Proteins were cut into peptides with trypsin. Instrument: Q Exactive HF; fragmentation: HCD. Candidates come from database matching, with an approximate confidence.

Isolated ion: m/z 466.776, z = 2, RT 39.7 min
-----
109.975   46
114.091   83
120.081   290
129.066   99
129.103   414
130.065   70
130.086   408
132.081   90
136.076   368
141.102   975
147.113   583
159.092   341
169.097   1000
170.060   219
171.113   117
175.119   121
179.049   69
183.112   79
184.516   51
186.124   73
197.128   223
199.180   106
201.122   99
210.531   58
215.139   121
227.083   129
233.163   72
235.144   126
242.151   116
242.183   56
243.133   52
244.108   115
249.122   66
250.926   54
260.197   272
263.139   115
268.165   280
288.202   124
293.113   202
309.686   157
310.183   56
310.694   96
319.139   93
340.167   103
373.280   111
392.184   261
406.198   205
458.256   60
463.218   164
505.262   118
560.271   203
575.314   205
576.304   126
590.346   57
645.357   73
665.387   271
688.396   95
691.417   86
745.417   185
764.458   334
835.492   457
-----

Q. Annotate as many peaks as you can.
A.
- 129.103: y1-18
- 130.086: y1-17
- 136.076: Imm-Y
- 141.102: a2
- 147.113: y1
- 169.097: b2
- 171.113: int(AV)
- 215.139: int(EL-28)
- 235.144: int(VY-28)
- 243.133: int(EL)
- 260.197: y2
- 263.139: int(VY)
- 268.165: b3
- 293.113: int(YE)
- 373.280: y3
- 392.184: int(VYE)
- 406.198: int(YEL)
- 463.218: int(AVYE)
- 505.262: int(VYEL)
- 560.271: b5
- 665.387: y5
- 764.458: y6
- 835.492: y7

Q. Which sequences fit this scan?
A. PAVYELLK
P(correct): 0.99
Competing matches: -

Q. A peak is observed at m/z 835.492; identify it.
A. m/z 835.492 is assigned as y7, that is, the last 7 residues (AVYELLK), charge 1+.

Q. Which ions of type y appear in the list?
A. y1, y2, y3, y5, y6 and y7.